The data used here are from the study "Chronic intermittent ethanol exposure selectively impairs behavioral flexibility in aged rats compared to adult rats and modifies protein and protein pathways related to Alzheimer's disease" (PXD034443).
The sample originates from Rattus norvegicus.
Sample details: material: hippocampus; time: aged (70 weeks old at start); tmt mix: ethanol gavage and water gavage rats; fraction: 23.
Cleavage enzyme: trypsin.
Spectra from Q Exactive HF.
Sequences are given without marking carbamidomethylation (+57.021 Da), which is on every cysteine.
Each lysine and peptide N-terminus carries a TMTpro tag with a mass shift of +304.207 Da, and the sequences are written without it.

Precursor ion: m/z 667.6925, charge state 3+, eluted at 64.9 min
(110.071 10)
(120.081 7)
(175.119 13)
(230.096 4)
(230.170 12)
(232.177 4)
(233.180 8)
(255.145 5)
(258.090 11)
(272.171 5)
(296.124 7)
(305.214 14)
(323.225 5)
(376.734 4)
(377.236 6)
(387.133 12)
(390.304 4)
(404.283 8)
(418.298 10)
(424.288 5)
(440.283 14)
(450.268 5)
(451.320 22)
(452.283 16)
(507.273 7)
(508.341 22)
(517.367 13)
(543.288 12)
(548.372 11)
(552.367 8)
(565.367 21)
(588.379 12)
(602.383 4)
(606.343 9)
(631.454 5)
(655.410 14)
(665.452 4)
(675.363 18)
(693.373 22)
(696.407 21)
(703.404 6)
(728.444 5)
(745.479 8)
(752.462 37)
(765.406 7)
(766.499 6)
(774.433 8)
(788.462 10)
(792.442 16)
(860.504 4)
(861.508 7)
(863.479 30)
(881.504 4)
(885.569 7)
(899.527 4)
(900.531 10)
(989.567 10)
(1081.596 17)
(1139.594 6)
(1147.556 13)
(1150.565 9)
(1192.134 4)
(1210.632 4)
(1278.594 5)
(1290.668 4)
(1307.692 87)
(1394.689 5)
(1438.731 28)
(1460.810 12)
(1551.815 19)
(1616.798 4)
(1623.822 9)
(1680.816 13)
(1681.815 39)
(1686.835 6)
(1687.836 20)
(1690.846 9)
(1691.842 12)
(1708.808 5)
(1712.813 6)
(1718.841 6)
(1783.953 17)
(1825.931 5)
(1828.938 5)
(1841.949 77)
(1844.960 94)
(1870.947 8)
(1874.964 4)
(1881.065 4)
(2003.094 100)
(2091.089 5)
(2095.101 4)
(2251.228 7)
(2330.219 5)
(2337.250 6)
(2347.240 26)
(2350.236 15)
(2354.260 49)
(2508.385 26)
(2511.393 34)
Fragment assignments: {"y1": 451.320, "y2": 508.341, "y3": 655.410, "y4": 752.462, "y4++": 376.734, "y5": 881.504, "b2": 507.273, "b3": 606.343, "b4": 693.373, "b5": 792.442, "b6": 863.479, "b4-H2O": 675.363, "b5-H2O": 774.433, "imm. F": 120.081, "tag ion": 305.214}
Suggested sequence: DSVSVAPCEPFGK, 0.99
Modified residues: only the fixed ones; Chemical formula: C76[13C]14H143N17[15N]4O27S; Calculated mass: 2000.0534 Da; Precursor mass error: +1.1 ppm; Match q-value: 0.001; Protein match: Synaptosomal-associated protein 47 (Snap47, Q6P6S0); Organism: Rattus norvegicus; Neutral mass: 2000.056 Da; Order not fixed by the main ion series: D1-S2, P7-C8